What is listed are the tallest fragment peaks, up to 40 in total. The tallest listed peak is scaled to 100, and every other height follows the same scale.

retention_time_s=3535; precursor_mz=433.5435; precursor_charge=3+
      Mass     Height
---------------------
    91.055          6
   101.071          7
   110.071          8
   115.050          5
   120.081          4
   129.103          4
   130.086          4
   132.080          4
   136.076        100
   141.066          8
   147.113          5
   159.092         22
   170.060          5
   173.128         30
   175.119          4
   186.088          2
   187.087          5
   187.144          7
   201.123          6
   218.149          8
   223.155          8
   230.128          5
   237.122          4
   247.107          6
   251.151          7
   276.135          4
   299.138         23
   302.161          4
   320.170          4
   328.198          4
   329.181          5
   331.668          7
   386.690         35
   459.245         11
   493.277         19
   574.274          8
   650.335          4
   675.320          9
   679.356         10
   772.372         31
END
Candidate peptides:
  YYTVPTDHFR - 0.99
Elemental formula: C61H83N15O17; Share of listed intensity explained: 60%; Bonds covered: 5 of 9; Order taken from the database: Y1-V4, H8-F9
Fragment annotation:
* 110.071 = immonium H
* 120.081 = immonium F
* 136.076 = immonium Y
* 173.128 = int. TV-CO
* 175.119 = y1
* 201.123 = int. TV
* 230.128 = y3^2
* 299.138 = a2
* 386.690 = y6^2
* 459.245 = y3
* 574.274 = y4
* 675.320 = y5
* 772.372 = y6

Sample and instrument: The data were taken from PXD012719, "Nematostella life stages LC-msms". The biological source of the sample is Nematostella vectensis. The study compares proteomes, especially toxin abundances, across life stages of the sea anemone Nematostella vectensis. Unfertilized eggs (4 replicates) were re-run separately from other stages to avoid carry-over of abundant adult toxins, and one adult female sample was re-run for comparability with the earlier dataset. The protease here was trypsin. Spectra from Q Exactive, fragmentation method HCD.